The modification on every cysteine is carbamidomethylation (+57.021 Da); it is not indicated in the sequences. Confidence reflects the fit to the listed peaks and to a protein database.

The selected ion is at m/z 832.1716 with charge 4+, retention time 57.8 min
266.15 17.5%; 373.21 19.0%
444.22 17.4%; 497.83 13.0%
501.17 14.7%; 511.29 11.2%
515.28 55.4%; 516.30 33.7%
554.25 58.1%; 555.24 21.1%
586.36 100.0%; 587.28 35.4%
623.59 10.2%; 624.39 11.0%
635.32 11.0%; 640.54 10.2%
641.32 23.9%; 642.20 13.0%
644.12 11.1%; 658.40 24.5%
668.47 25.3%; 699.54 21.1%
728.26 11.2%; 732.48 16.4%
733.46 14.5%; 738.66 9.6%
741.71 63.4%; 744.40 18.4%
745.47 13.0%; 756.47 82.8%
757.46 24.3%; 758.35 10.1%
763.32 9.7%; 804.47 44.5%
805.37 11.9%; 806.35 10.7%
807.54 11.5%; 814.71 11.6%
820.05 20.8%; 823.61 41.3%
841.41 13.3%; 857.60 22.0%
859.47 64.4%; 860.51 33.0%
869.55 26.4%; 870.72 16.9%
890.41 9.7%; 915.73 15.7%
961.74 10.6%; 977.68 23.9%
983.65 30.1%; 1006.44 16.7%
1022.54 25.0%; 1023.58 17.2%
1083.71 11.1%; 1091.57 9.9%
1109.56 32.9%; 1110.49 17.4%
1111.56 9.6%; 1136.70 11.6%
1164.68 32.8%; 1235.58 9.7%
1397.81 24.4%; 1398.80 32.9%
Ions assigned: 373.21: y3 +TPR; 444.22: y4 +A; 515.28: y5 +A; 586.36: y6 +A; 699.54: y7 +I; 756.47: y8 +G; 869.55: y9 +L; 983.65: y10 +N; 977.68: y18^2+; 1006.44: y19^2+ +G; 511.29: b5; 820.05: b22^3+; 807.54: b15^2+ or y15^2+; 587.28: y6 isotope; 757.46: y8 isotope; 870.72: y9 isotope
Proposed sequence: TPVVNASWDDETGQIVHHEQVNLGIAAATPR (fairly high, 90%)
Mods: none | Formula: C144H225N43O48 | Calculated monoisotopic mass: 3324.6487 Da | Mass error: +2.6 ppm | Intensity explained: 34%

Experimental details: Material from Cutibacterium granulosum DSM 20700 was analysed. The protease used was trypsin. Run on Orbitrap Fusion Lumos, fragmented with CID. Low-resolution MS/MS; allow 0.5 m/z on fragment masses.